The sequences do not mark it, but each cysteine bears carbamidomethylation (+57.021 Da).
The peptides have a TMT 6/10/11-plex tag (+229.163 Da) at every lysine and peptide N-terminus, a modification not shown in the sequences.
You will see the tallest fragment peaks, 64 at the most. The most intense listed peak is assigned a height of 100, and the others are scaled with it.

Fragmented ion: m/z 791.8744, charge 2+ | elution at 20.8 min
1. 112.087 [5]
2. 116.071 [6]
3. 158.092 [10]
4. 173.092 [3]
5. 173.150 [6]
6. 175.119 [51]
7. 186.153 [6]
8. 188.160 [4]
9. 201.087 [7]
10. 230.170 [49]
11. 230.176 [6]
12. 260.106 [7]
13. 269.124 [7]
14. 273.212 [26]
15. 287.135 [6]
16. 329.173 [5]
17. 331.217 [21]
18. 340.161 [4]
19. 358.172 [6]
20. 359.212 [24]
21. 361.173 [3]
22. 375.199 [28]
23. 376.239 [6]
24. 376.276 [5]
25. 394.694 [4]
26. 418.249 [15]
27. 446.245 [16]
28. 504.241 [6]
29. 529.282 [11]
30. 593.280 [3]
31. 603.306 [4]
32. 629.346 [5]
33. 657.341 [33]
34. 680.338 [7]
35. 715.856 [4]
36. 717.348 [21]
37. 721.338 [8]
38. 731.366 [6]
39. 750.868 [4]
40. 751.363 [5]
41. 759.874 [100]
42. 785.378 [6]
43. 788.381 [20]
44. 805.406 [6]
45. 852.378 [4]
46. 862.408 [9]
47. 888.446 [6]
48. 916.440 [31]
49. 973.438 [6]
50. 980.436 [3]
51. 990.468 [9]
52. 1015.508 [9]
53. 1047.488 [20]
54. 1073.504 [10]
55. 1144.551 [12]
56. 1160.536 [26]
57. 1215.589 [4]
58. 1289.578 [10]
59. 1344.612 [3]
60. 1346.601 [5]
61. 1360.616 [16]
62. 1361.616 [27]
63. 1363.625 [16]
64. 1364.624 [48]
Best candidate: ESM[Oxidation]QMQVEAER - confident, 99%
Mods: oxidation on M3; Formula: C60[13C]4H108N17[15N]O24S2; Monoisotopic mass: 1581.7330 Da; Precursor error: +0.8 ppm; Share of listed intensity explained: 63%; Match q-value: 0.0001; Protein match: Stomatin-like protein 2, mitochondrial (STOML2, Q9UJZ1); Taxon: Homo sapiens; Observed mass: 1581.734 Da; Order not fixed by the main ion series: A9-E10
Peak annotations: 112.087: imm(R-17) | 158.092: y1-17 | 175.119: y1 | 230.170: tag ion | 287.135: y2-17 | 331.217: a1 | 358.172: y3-17 | 359.212: b1 | 375.199: y3 | 418.249: a2 | 446.245: b2 | 504.241: y4 | 529.282: b3-64 | 593.280: b3 | 603.306: y5 | 657.341: b4-64 | 721.338: b4 | 731.366: y6 | 759.874: precursor-64^2+ | 788.381: b5-64 | 852.378: b5 | 862.408: y7 | 916.440: b6-64 | 973.438: y8-17 | 980.436: b6 | 990.468: y8 | 1015.508: b7-64 | 1073.504: y9-64 | 1144.551: b8-64 | 1160.536: y10-64 | 1215.589: b9-64

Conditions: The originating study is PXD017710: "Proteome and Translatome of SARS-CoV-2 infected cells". The sample originates from Homo sapiens. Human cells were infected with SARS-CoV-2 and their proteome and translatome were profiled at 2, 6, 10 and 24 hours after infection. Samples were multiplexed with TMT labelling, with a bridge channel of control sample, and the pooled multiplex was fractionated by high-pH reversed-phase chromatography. Experimental condition: run type: fraction series; material: cells; fraction: 1. Digestion protease: trypsin. Instrument and fragmentation method: Q Exactive HF, HCD.